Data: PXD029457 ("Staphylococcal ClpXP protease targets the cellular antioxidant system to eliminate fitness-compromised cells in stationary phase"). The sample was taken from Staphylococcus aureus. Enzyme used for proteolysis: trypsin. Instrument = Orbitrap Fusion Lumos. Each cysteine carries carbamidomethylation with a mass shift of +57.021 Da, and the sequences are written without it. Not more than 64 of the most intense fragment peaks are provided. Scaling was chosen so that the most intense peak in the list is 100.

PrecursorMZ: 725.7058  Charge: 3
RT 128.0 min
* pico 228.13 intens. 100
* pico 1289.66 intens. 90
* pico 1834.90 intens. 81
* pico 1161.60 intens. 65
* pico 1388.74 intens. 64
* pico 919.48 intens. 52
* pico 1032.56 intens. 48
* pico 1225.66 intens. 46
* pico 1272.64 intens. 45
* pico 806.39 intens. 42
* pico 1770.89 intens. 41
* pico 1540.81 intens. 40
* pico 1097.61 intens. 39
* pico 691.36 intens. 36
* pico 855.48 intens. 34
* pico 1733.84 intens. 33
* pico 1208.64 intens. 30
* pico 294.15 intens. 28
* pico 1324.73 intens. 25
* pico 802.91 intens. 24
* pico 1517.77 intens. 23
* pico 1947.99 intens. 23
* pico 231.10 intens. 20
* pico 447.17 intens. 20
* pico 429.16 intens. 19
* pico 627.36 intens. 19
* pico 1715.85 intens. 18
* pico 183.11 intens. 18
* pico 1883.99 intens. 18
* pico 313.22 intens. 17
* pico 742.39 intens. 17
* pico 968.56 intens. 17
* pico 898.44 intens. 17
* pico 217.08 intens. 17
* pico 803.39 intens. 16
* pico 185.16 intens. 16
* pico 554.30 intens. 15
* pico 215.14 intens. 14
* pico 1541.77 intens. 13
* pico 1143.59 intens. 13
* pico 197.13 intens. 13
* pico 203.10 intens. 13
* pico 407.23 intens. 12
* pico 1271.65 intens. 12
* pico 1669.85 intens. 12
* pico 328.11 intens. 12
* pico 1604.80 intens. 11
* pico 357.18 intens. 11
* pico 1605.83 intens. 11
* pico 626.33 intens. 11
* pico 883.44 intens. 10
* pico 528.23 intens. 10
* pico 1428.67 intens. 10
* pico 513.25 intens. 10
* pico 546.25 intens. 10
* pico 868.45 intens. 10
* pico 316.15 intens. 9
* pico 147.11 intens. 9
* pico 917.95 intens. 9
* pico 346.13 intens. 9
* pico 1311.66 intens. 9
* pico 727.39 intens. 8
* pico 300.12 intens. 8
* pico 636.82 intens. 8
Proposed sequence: AGVITESEVQEIIDHFIM(+15.99)K
Confidence: confident, 99%
Modified residues: oxidation on M18; Elemental formula: C96H155N23O32S; Monoisotopic mass: 2174.0929 Da; Error: +1.2 ppm; Matched intensity: 84%; Bond coverage: 16 of 18; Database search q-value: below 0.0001; From protein: Formate acetyltransferase (pflB, Q99WZ7)
Fragment ions:
- 147.11: y1+
- 197.13: internal IT-H2O
- 203.10: internal TE-CO
- 215.14: internal IT
- 217.08: internal ES
- 228.13: b3+
- 231.10: internal TE
- 294.15: y2+
- 316.15: internal SEV
- 328.11: internal ESE-H2O
- 346.13: internal ESE
- 357.18: internal EVQ
- 407.23: y3+
- 447.17: internal TESE
- 513.25: internal IDHF
- 554.30: y4+
- 636.82: y10-NH3++
- 691.36: y5+
- 742.39: y6-CH4SO+
- 802.91: y13++
- 806.39: y6+
- 855.48: y7-CH4SO+
- 868.45: b9-H2O+
- 917.95: y15++
- 919.48: y7+
- 968.56: y8-CH4SO+
- 1032.56: y8+
- 1097.61: y9-CH4SO+
- 1143.59: y9-H2O+
- 1161.60: y9+
- 1225.66: y10-CH4SO+
- 1271.65: y10-H2O+
- 1272.64: y10-NH3+
- 1289.66: y10+
- 1324.73: y11-CH4SO+
- 1388.74: y11+
- 1517.77: y12+
- 1540.81: y13-CH4SO+
- 1604.80: y13+
- 1669.85: y14-CH4SO+
- 1715.85: y14-H2O+
- 1733.84: y14+
- 1770.89: y15-CH4SO+
- 1834.90: y15+
- 1883.99: y16-CH4SO+
- 1947.99: y16+